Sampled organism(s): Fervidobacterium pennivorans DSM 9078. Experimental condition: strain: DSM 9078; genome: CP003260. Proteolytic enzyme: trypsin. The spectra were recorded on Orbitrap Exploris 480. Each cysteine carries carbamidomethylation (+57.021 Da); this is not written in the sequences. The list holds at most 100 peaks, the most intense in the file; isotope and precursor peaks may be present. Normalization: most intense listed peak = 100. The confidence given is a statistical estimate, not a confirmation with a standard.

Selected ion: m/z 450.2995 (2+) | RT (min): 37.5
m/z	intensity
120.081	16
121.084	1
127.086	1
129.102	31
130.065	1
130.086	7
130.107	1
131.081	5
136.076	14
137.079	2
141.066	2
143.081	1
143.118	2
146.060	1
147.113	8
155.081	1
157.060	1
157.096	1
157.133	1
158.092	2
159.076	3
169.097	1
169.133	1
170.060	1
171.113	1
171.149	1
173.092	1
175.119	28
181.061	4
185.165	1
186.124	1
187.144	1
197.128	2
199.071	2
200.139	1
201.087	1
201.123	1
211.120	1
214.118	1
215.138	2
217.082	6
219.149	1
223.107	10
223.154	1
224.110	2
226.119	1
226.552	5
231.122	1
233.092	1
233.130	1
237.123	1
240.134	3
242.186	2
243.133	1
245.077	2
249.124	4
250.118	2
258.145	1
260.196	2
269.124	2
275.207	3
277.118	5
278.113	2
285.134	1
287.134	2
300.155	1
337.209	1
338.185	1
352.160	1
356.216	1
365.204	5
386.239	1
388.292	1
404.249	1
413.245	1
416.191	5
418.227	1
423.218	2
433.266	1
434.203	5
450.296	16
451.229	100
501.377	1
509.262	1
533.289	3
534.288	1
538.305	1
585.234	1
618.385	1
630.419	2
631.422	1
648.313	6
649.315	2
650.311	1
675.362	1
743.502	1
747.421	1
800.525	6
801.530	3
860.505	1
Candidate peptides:
  VGIEILKK, 0.99
Mods: none | Calculated mass: 898.5852 Da | Explained intensity: 18% | Organism: Fervidobacterium pennivorans
Peak labels: 147.113 y1, 275.207 y2, 388.292 y3, 501.377 y4, 630.419 y5, 743.502 y6, 800.525 y7, 157.096 b2, 130.086 y1-17, 129.102 a2, 242.186 a3, 300.155 internal GIE, 356.216 internal IEI, 130.107 a2 iso1, 631.422 y5 iso1, 801.530 y7 iso1